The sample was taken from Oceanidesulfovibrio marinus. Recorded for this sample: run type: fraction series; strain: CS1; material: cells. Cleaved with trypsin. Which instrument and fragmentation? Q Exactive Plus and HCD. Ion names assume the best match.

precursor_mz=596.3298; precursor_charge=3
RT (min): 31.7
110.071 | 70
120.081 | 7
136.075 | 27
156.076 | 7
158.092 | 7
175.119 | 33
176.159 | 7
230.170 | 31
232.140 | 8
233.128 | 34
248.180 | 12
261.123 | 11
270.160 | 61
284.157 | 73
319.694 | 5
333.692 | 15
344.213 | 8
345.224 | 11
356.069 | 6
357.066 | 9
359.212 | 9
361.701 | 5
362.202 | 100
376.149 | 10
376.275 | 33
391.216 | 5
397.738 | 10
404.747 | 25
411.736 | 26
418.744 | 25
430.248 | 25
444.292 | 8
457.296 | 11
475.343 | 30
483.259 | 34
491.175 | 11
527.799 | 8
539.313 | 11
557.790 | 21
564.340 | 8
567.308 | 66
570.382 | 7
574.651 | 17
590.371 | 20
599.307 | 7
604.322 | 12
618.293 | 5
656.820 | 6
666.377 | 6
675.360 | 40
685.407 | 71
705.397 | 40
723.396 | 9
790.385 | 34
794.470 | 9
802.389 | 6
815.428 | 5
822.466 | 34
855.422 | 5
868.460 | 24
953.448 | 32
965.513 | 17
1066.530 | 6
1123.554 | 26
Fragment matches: 376.28 [y1 +K(+229.16)]; 475.34 [y2 +V]; 590.37 [y3 +D]; 705.40 [y4 +D]; 868.46 [y5 +Y]; 965.51 [y6 +P]; 483.26 [y6++]; 344.21 [b1 +(+229.16)-N]; 457.30 [b2 +L]; 570.38 [b3 +L]; 685.41 [b4 +D]; 822.47 [b5 +H]; 411.74 [b5++]; 599.31 [b8++ +PYD]; 656.82 [b9++ +D]; 794.47 [a5]; 376.15 [PYD internal]; 491.18 [PYDD internal]; 110.07 [imm(H)]; 136.08 [imm(Y)]; 230.17 [whole tag]
Proposed peptides:
1. (+229.16)-NLLDHPYDDVK(+229.16) (prob. 0.99)
PTMs: a TMT 6/10/11-plex tag on the N-terminus and a TMT 6/10/11-plex tag on K11; Mass error: +0.5 ppm; Share of listed intensity explained: 39%; Bond coverage: 10 of 10; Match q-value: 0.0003; Peptide ends: one end was not made by the enzyme